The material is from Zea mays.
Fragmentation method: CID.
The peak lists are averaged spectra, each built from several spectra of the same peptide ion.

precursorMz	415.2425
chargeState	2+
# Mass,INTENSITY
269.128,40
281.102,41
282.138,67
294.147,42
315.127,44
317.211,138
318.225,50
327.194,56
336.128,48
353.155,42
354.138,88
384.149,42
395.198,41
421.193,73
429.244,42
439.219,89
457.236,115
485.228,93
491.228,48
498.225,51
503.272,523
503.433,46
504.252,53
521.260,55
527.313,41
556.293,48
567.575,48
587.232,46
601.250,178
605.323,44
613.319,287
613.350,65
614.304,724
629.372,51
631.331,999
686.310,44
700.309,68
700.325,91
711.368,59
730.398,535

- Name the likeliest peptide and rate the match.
    VVQGEGLK (99%)

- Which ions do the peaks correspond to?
  315.127: internal QGE
317.211: y3
327.194: b3
503.272: y5
613.319: y6-H2O
614.304: y6-NH3
631.331: y6
730.398: y7

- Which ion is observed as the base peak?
  That's y6 at m/z 631.331, in other words the last 6 residues (QGEGLK), charge 1+.

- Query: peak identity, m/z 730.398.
  m/z 730.398 is labelled y7, which refers to the last 7 residues (VQGEGLK), charge 1+.

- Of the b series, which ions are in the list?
  b3.